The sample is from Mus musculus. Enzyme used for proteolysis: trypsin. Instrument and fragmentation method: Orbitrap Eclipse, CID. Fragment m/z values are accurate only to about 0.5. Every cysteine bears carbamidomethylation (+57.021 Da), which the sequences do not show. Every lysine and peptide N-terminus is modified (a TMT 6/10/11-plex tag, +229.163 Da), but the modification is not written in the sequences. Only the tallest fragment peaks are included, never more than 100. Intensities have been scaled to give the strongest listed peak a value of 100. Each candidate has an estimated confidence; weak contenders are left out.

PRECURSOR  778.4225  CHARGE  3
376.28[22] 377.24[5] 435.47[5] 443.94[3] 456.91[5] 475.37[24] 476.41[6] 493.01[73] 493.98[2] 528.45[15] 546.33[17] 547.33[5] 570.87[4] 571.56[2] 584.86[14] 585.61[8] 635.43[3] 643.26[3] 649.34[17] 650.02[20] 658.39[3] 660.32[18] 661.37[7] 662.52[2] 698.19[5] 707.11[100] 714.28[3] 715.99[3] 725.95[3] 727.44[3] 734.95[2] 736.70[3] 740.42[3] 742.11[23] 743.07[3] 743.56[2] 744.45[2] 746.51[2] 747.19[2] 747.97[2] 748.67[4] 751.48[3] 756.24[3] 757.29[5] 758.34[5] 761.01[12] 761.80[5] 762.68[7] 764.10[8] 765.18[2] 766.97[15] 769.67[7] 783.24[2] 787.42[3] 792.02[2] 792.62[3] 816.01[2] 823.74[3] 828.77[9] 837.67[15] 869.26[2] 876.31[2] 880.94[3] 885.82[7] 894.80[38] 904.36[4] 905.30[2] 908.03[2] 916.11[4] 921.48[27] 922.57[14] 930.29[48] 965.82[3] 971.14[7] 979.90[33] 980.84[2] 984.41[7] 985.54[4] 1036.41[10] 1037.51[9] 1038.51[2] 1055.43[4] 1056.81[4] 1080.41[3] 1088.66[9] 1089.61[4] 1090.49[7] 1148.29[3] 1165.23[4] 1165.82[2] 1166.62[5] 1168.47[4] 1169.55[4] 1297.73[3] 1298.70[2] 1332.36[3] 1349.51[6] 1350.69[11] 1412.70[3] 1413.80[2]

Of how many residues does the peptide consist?
Peptide length = 16 residues.

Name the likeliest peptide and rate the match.
LRQLEDAIEDCTNAVK (99%)

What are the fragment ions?
y1 376.28; y1 isotope 377.24; y2 475.37; y2 isotope 476.41; b6^2+ 493.01; b7^2+ or y3-H2O 528.45; y3 546.33; y3 isotope 547.33; b8^2+ 584.86; b9^2+ 649.34; y4 660.32; y4 isotope 661.37; b10^2+ 707.11; b4 740.42; b12-H2O^2+ or b12-NH3^2+ 828.77; b12^2+ 837.67; b13^2+ 894.80; y6 921.48; y6 isotope 922.57; b14^2+ 930.29; b15^2+ 979.90; b6 984.41; b6 isotope 985.54; y7 1036.41; b7 1055.43; b9 1297.73; b9 isotope 1298.70; y10 1349.51; b10 1412.70; b10 isotope 1413.80

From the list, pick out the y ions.
y1, y2, y3, y4, y6, y7 and y10.

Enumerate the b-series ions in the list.
b4, b6, b7, b8, b9, b10, b12, b13, b14 and b15.

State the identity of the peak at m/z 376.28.
Assignment for m/z 376.28: y1, i.e. the last residue (K), charge 1+.